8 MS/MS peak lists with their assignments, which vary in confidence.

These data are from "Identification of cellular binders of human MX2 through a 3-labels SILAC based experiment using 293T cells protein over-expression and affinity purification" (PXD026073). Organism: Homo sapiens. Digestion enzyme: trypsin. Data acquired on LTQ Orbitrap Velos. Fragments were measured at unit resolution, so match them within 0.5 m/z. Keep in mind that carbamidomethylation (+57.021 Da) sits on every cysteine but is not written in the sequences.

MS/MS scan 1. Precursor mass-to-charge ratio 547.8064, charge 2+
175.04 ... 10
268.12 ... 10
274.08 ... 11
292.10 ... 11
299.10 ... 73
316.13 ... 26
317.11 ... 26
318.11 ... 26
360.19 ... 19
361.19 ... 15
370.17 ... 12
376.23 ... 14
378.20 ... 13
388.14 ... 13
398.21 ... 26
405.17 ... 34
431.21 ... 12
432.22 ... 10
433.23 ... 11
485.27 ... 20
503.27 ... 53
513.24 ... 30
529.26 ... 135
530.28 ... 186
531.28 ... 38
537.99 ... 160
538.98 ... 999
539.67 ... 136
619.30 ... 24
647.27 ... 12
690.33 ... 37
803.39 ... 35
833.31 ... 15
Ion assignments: 268.12 y2; 538.98 p-H2O 2+; 539.67 p-NH3 2+; 619.30 y5; 803.39 y7
Ranking:
1. QYIATIHSR[Label:13C(6)] [toss-up, 60%]
Neutral mass: 1093.598 Da

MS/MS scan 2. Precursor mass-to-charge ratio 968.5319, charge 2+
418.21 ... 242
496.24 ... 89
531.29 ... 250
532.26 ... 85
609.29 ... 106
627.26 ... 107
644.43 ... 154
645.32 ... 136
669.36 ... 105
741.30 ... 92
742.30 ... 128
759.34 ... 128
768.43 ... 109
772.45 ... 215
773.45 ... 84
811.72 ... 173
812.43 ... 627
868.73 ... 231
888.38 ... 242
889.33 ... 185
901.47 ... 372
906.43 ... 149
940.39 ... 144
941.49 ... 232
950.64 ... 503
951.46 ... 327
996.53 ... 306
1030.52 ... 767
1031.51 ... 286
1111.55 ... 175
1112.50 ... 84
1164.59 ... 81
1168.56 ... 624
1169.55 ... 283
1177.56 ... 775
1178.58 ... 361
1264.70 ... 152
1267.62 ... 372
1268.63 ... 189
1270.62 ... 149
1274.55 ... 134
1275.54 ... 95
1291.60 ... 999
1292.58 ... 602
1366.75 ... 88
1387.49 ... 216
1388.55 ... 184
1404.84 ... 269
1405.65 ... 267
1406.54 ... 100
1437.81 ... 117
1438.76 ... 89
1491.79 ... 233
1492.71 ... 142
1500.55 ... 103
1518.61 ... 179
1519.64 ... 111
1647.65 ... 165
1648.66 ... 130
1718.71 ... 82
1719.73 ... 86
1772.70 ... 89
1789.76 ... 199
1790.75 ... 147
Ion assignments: 669.36 b7; 768.43 b8; 940.39 b10; 996.53 y9; 1111.55 y10; 1112.50 y10 iso1; 1168.56 y11; 1169.55 y11 iso1; 1267.62 y12; 1268.63 y12 iso1; 1366.75 y13; 1437.81 y14; 1438.76 y14 iso1
Ranking:
1. AQSLVAVVGDPIALCSIGR[Label:13C(6)15N(4)] [very likely, 85%]
PTMs: a heavy SILAC label on R19
Molecular formula: C77[13C]6H144N20[15N]4O26S
Monoisotopic mass: 1935.0487 Da
Matched intensity: 18%
Neutral mass: 1935.049 Da
Residues the ladder does not order: A1-V5, P11-R19

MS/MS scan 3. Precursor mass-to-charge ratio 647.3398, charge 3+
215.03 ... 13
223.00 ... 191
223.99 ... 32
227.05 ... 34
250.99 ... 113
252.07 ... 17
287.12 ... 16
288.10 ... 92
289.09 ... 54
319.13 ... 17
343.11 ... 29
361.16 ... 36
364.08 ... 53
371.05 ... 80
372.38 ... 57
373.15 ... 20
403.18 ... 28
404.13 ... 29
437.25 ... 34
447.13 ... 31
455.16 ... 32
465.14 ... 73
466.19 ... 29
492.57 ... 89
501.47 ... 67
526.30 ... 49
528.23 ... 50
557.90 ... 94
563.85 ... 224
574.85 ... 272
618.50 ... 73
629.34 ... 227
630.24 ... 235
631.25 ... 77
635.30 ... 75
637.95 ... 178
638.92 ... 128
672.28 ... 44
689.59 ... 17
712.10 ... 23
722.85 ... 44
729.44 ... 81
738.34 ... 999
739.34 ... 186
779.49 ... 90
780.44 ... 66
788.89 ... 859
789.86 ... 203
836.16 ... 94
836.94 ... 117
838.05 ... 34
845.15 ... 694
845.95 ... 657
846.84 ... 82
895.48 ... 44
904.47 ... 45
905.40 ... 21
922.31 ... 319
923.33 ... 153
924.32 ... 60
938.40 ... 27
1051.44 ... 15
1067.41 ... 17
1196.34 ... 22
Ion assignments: 223.00 a2; 250.99 b2; 364.08 b3; 447.13 b4-H2O; 465.14 b4; 466.19 b4 iso1; 492.57 y12 3+ or y8-H2O 2+; 528.23 y4; 618.50 y15 3+; 729.44 y12-H2O 2+; 738.34 y12 2+; 788.89 y13 2+; 836.94 y14-NH3 2+ or y14-H2O 2+; 845.15 y14 2+; 895.48 b15 2+; 938.40 b8; 1067.41 b9
Ranking:
1. SYLTPVR[Label:13C(6)]DEESESQR[Label:13C(6)]K[Label:2H(4)] [near certain, 99%]
PTMs: a heavy SILAC label on R7, a heavy SILAC label on R15 and a SILAC label on K16
Molecular formula: C68[13C]12H126[2H]4N24O31
Monoisotopic mass: 1938.9987 Da
Matched intensity: 44%
Neutral mass: 1938.998 Da
Residues the ladder does not order: P5-D8, E10-E12, S13-R15

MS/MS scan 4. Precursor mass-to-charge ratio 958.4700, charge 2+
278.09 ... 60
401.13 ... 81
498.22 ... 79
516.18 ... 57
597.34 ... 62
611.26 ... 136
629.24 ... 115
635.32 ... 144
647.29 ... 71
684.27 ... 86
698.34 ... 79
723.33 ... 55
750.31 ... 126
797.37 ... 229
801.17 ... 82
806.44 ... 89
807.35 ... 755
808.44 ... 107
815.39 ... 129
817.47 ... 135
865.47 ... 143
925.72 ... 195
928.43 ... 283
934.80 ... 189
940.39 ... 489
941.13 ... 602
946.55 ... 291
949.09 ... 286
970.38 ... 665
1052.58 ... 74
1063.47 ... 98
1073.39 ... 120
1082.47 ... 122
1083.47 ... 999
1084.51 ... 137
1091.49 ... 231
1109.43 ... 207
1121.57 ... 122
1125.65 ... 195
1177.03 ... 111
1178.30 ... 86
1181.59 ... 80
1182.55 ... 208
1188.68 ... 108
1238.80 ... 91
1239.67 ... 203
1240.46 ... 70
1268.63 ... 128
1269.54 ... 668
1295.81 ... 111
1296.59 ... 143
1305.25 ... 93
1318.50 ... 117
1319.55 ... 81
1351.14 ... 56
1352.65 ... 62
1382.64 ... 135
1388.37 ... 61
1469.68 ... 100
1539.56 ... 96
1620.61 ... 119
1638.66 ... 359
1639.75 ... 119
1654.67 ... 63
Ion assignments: 278.09 y2; 516.18 b5-H2O; 629.24 b6-H2O; 635.32 y5; 647.29 b6; 750.31 y6; 807.35 y7; 808.44 y7 iso1; 815.39 b8-H2O; 865.47 y15 2+; 928.43 b9-H2O; 946.55 b9; 970.38 y8; 1083.47 y9; 1084.51 y9 iso1; 1091.49 b10-H2O; 1109.43 b10; 1182.55 y10; 1269.54 y11; 1382.64 y12; 1469.68 y13; 1539.56 b14; 1620.61 b15-H2O; 1638.66 b15; 1639.75 b15 iso1
Ranking:
1. EGPYSISVLYGDEEVPR[Label:13C(6)] [near certain, 99%]
PTMs: a heavy SILAC label on R17
Molecular formula: C79[13C]6H128N20O30
Monoisotopic mass: 1914.9307 Da
Matched intensity: 55%
Neutral mass: 1914.925 Da
Residues the ladder does not order: E1-G2, P3-Y4, P16-R17

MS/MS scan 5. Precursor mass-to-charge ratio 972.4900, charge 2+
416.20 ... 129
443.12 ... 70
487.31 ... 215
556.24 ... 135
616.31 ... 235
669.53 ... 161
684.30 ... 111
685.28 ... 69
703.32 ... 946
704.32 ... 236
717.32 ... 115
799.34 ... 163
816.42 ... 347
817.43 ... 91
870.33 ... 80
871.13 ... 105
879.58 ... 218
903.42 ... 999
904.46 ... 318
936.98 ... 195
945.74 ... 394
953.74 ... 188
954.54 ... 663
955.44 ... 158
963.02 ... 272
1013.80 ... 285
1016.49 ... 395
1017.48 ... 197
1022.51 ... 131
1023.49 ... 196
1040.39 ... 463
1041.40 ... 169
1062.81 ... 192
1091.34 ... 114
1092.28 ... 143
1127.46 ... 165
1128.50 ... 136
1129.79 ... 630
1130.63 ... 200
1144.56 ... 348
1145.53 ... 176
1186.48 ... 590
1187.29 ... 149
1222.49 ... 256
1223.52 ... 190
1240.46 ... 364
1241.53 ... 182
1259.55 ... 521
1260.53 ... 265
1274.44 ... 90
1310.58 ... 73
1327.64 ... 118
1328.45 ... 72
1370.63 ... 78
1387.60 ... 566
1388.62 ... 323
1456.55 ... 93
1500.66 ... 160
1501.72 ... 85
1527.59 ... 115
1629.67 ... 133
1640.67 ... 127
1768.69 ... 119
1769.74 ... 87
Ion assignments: 416.20 y3; 443.12 b4; 487.31 y4; 556.24 b5; 616.31 y5; 684.30 b6; 703.32 y6; 704.32 y6 iso1; 799.34 b7; 816.42 y7; 817.43 y7 iso1; 870.33 y15-H2O 2+; 879.58 y15 2+; 903.42 y8; 904.46 y8 iso1; 963.02 p-H2O 2+; 1016.49 y9; 1017.48 y9 iso1; 1022.51 b9-H2O; 1023.49 b9-NH3; 1040.39 b9; 1041.40 b9 iso1; 1127.46 b10; 1128.50 b10 iso1; 1144.56 y10; 1145.53 y10 iso1; 1222.49 b11-H2O; 1240.46 b11; 1241.53 b11 iso1; 1259.55 y11; 1260.53 y11 iso1; 1310.58 b12-NH3; 1327.64 b12; 1328.45 b12 iso1; 1370.63 y12-NH3; 1387.60 y12; 1388.62 y12 iso1; 1456.55 b13; 1500.66 y13; 1501.72 y13 iso1; 1527.59 b14; 1629.67 y14; 1640.67 b15; 1768.69 b16; 1769.74 b16 iso1
Ranking:
1. GQQEIQDQLSLSEALQR at M+1 [very likely, 90%]
PTMs: none
Molecular formula: C80H135N25O31
Monoisotopic mass: 1941.9756 Da
Matched intensity: 70%
Neutral mass: 1942.965 Da (M+1 peak)
Residues the ladder does not order: G1-Q2

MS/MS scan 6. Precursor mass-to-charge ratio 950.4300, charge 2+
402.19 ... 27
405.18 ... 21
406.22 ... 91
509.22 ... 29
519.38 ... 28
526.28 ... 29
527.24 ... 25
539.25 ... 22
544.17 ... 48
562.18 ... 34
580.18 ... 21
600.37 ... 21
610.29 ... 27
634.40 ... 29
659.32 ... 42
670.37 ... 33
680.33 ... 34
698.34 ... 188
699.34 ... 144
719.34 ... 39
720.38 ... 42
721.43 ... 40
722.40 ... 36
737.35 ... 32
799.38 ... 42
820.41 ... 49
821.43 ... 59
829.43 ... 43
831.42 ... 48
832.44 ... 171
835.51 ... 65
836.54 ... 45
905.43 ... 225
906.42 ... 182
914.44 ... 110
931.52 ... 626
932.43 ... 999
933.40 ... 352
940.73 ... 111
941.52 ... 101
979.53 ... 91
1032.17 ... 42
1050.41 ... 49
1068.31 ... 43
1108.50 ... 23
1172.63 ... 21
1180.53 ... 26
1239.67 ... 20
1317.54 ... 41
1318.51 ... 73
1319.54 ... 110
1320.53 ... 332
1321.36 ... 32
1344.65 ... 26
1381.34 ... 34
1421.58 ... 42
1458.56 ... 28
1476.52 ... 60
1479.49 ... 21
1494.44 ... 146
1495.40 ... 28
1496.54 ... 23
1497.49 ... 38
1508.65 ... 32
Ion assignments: 406.22 y4; 519.38 y5; 562.18 b6-H2O; 580.18 b6; 634.40 y6; 659.32 b7-H2O; 832.44 y8; 979.53 y9; 1050.41 b10-H2O; 1068.31 b10; 1108.50 y10; 1320.53 y12; 1321.36 y12 iso1; 1476.52 b14-H2O; 1494.44 b14; 1495.40 b14 iso1; 1508.65 y14
Ranking:
1. SCGSSTPDEFPTDIPGTK[Label:2H(4)] [near certain, 99%]
PTMs: a SILAC label on K18
Molecular formula: C79H118[2H]4N20O32S
Monoisotopic mass: 1898.8506 Da
Matched intensity: 22%
Neutral mass: 1898.845 Da
Residues the ladder does not order: S1-S4, S5-T6, P7-D8, P11-T12, P15-K18

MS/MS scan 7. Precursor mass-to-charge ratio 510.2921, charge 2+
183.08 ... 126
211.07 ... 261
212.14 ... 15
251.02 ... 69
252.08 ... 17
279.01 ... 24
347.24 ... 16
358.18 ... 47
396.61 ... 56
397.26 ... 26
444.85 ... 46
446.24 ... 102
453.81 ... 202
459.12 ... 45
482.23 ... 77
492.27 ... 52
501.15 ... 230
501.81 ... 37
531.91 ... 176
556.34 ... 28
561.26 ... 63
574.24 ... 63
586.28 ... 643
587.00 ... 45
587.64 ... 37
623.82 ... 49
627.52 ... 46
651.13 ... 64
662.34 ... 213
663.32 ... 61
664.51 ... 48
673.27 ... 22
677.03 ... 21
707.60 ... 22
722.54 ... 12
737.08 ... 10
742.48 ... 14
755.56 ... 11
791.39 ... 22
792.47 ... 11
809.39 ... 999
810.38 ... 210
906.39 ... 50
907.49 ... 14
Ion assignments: nothing assigned
Ranking: unknown
Neutral mass: 1018.570 Da

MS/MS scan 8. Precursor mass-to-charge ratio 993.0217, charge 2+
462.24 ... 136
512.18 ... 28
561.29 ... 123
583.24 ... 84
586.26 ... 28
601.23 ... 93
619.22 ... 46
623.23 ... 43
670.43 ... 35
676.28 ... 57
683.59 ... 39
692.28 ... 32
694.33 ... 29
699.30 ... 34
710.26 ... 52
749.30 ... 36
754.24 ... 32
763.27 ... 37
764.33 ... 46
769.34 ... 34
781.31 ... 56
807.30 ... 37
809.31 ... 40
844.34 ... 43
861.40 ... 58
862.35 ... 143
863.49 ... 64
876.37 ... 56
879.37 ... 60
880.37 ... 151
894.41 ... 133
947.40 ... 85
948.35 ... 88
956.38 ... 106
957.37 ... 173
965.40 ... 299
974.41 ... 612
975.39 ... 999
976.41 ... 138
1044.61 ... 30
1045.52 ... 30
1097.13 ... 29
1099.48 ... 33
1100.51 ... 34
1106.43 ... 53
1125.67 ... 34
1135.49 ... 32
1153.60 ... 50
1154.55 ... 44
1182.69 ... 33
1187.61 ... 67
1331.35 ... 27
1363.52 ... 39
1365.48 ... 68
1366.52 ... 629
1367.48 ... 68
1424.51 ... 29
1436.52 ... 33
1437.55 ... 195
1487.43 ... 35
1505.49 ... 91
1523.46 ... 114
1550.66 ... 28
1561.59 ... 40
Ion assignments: 462.24 y4; 561.29 y5; 601.23 b6-H2O; 619.22 b6; 676.28 y6; 861.40 b8-H2O; 862.35 b8-NH3; 863.49 b8-NH3 iso1; 879.37 b8; 974.41 b9-H2O; 975.39 y9-H2O or b9-NH3; 1106.43 y10; 1366.52 y12; 1367.48 y12 iso1; 1424.51 b13; 1437.55 y13; 1505.49 b14-H2O; 1523.46 b14; 1550.66 y14-H2O
Ranking:
1. TLTTMAPYLSTEDVPLAR[Label:13C(6)] [likely, 80%]
Neutral mass: 1984.029 Da